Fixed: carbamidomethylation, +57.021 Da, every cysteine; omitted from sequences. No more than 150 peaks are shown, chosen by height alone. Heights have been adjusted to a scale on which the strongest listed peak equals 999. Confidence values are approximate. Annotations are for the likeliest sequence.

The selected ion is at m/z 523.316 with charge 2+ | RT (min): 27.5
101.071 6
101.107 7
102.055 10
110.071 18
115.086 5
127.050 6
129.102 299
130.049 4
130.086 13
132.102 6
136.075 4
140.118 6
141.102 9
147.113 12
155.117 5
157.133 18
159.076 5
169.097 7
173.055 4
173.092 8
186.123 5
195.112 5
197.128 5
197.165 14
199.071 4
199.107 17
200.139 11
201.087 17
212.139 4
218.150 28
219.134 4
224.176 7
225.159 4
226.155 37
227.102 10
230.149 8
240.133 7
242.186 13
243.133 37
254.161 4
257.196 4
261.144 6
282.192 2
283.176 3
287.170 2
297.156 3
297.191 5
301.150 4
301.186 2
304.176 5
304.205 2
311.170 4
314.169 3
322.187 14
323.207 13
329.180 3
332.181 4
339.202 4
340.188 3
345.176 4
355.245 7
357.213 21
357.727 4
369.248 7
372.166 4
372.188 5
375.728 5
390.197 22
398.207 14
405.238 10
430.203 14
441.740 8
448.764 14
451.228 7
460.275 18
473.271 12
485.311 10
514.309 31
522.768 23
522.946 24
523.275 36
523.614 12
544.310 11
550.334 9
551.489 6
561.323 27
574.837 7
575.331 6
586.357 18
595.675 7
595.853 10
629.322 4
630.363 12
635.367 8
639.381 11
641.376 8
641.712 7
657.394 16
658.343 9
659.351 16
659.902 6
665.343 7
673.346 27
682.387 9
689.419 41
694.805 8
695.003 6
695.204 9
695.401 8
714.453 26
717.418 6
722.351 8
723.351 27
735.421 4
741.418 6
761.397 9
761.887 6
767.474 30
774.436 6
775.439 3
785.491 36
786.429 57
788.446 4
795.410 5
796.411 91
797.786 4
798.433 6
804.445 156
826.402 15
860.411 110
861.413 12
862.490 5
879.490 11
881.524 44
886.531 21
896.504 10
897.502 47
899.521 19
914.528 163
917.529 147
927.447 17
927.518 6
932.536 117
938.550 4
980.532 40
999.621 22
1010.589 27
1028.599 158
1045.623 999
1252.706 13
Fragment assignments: 101.107: a1, 102.055: E immonium, 132.102: y1, 224.176: b2-H2O, 225.159: b2-NH3, 242.186: b2, 243.133: y2-H2O, 261.144: y2, 283.176: internal TKA-H2O, 301.186: internal TKA, 311.170: internal KAE-H2O, 314.169: y3-H2O, 329.180: internal KAE, 332.181: y3, 339.202: b3-H2O, 340.188: b3-NH3, 345.176: internal DKT, 357.213: b3, 357.727: b6^2, 448.764: b8-H2O^2, 460.275: y4, 473.271: internal DKTK, 485.311: b4, 514.309: precursor-H2O^2, 561.323: y5, 586.357: b5, 689.419: y6, 714.453: b6, 767.474: b7-H2O, 785.491: b7, 786.429: y7-H2O, 804.445: y7, 886.531: a8, 897.502: b8-NH3, 899.521: y8-H2O, 914.528: b8, 917.529: y8, 1045.623: precursor
Peptide call: KLDKTKAEL (confidence 99%)
Modified residues: none | Calculated monoisotopic mass: 1044.6179 Da | Bonds covered: 8 of 8 | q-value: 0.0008 | Observed mass: 1044.617 Da | Stretches of unproven order: none

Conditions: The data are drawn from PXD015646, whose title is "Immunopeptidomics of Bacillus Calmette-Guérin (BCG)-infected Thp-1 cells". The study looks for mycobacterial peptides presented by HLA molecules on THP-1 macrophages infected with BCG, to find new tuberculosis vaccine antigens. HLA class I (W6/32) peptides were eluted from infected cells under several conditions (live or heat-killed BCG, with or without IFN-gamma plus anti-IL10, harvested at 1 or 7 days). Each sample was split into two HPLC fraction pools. Experimental condition: organism: Homo sapiens infected with Mycobacterium bovis BCG; strain: THP-1; material: macrophage-like cells (PMA-differentiated); treatment: infection with BCG-GFP; extract: HLA class I-bound peptides (W6/32 immunoprecipitation); fraction: pooled even HPLC fractions. The workflow contained no protease digestion step. Acquired on Orbitrap Fusion Lumos.